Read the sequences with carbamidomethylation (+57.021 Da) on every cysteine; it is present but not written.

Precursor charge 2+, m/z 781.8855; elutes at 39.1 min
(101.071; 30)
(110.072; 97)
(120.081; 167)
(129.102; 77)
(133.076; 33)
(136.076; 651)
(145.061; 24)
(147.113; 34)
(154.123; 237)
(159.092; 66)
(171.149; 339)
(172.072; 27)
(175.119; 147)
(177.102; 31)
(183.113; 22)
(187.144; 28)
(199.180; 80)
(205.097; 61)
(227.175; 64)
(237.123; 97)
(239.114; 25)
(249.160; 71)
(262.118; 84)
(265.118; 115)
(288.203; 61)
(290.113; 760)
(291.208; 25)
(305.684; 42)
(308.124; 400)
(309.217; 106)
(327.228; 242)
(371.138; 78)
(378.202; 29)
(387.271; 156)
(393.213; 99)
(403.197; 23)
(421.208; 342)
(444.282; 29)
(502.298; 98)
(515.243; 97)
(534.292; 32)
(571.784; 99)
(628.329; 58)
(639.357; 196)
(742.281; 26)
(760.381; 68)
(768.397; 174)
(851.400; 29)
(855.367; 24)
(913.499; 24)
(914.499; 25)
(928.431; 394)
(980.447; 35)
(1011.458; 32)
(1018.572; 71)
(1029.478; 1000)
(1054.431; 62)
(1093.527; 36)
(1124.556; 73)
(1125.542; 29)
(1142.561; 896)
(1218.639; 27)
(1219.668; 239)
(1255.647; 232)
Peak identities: y8 (1029.478); y9 (1142.561); b2-H2O (290.113); imm Y (136.076); b2 (308.124); y7 (928.431); b3 (421.208); y10 (1255.647); y5 (639.357); y6 (768.397); y3 (387.271); y1 (175.119); a3 (393.213); y9++ (571.784); y4 (502.298); y8++ (515.243); imm H (110.072); int(IL-CO) (199.180); y9-H2O (1124.556); int(IL) (227.175); y2 (288.203); y10++ (628.329); b4 (534.292); y8-H2O (1011.458); y9-NH3 (1125.542); b1 (145.061); b3-H2O (403.197)
First choice: [Carbamyl]-TYILTCEHDVLR (prob. 0.85); other (prob. 0.15)
Elemental formula: C67H107N19O22S
Precursor error: +0.4 ppm
Share of listed intensity explained: 70%
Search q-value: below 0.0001
Species: Mus musculus
Residues the ladder does not order: none

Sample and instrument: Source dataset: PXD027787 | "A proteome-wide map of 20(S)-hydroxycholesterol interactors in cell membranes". Species sampled: Mus musculus. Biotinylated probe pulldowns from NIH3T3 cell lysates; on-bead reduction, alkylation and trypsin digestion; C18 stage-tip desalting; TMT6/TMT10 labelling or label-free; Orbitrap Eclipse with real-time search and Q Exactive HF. Conditions of this sample: strain: NIH3T3; material: cell lysate; extract: biotinylated 20(S)-hydroxycholesterol probe pulldown. Proteins were cut into peptides with trypsin. Note that fragmentation was by HCD.